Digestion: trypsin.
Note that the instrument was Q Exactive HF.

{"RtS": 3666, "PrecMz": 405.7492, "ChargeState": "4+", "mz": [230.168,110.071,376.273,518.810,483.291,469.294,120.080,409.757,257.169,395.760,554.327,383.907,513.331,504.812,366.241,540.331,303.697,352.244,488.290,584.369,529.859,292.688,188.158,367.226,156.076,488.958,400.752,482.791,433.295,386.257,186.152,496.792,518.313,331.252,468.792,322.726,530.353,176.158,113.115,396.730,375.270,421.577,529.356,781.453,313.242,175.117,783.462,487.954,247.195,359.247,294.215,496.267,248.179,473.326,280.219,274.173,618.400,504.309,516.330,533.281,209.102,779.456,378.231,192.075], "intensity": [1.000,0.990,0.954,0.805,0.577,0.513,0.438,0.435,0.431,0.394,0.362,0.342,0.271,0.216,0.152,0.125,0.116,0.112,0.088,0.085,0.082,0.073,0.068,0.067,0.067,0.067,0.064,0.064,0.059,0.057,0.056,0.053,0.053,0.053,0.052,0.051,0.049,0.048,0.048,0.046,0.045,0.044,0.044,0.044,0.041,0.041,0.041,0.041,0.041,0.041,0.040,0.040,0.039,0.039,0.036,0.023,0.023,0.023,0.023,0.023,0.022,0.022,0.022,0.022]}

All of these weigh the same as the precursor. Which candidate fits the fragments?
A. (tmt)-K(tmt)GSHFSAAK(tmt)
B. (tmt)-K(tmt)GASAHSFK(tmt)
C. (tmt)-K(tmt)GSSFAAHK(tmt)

Answer C: (tmt)-K(tmt)GSSFAAHK(tmt).

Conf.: secure
Identified fragments:
230.168: whole tag
110.071: immonium H
376.273: y1+
518.810: b6++
483.291: b5++
120.080: immonium F
409.757: b4++
257.169: y2++
554.327: b7++
513.331: y2+
366.241: b3++
584.369: y3+
292.688: y3++
400.752: b4-H2O++
322.726: b2++
359.247: y1-NH3+
294.215: b1++
209.102: int AH